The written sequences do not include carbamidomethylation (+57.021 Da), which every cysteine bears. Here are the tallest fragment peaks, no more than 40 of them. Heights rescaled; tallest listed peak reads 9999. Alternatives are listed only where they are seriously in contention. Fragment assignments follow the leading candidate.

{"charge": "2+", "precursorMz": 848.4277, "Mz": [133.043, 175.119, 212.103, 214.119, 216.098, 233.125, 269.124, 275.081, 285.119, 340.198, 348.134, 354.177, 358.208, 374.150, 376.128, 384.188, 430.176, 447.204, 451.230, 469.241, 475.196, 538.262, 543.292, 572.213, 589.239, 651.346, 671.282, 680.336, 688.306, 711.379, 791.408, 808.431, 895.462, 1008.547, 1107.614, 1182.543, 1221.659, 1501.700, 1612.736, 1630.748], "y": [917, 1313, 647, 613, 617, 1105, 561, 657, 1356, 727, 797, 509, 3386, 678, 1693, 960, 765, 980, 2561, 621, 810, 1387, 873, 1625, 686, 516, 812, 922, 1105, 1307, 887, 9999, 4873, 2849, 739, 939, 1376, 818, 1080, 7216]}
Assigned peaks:
133.04,immonium C(cam)
212.10,int PN
214.12,int VN
216.10,b3
275.08,int GGC
340.20,y3-18
348.13,a4
354.18,int PAGQ
358.21,y3
374.15,int CVN
376.13,b4
447.20,a5
451.23,int PPAGQ
469.24,y4-17
475.20,b5
543.29,y5
572.21,b6-17
589.24,b6
671.28,b7-17
688.31,b7
711.38,y7
791.41,y8-17
808.43,y8
895.46,y9
1008.55,y10
1107.61,y11
1221.66,y12
Candidate peptides:
#1 TGGCVNVISPPAGQPNK | 99%
Elemental formula: C71H118N22O24S
Error: -0.1 ppm
Share of listed intensity explained: 70%
Bonds covered: 10 of 16
Measured neutral mass: 1694.841 Da
Residues whose order the peaks leave open: T1-G3, P11-A12, G13-Q14, P15-K17

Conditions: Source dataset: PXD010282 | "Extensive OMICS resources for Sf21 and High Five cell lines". The study covers Spodoptera frugiperda and Trichoplusia ni. Protease for the digest: trypsin. The software merged each recognised isotope cluster into one peak at charge 1.